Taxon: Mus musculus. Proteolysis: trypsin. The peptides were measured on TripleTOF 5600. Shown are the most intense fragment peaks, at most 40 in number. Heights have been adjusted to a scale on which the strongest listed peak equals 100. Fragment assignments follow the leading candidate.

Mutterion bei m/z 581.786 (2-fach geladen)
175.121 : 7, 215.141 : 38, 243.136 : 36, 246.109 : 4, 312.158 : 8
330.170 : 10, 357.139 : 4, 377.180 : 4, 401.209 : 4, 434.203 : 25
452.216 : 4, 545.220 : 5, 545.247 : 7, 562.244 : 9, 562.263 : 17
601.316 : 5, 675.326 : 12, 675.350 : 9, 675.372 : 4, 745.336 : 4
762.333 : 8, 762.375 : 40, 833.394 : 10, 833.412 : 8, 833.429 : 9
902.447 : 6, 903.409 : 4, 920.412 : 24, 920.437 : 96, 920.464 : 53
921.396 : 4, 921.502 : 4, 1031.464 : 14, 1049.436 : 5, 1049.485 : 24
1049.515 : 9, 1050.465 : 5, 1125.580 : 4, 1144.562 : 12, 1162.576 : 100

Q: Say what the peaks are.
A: 175.121 [y1+ +R] | 377.180 [y3+ +SD] | 434.203 [y4+ +G] | 562.263 [y5+ +Q] | 675.350 [y6+ +L] | 762.375 [y7+ +S] | 833.412 [y8+ +A] | 920.437 [y9+ +S] | 1049.485 [y10+ +E] | 243.136 [b2+ +IE] | 330.170 [b3+ +S] | 401.209 [b4+ +A] | 601.316 [b6+ +SL] | 745.336 [y7-NH3+] | 902.447 [y9-H2O+] | 903.409 [y9-NH3+] | 452.216 [y9-NH3++] | 1031.464 [y10-H2O+] | 312.158 [b3-H2O+] | 215.141 [a2+] | 1162.576 [parent+] | 246.109 [int SAS]

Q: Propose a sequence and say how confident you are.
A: IESASLQGSDR
Assignment confidence: 99%

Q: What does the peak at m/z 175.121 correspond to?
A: At m/z 175.121 the ion is y1+, which denotes the last residue (R), charge 1+.

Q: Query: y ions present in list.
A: y1, y3, y4, y5, y6, y7, y8, y9 and y10.

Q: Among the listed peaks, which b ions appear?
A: b2, b3, b4 and b6.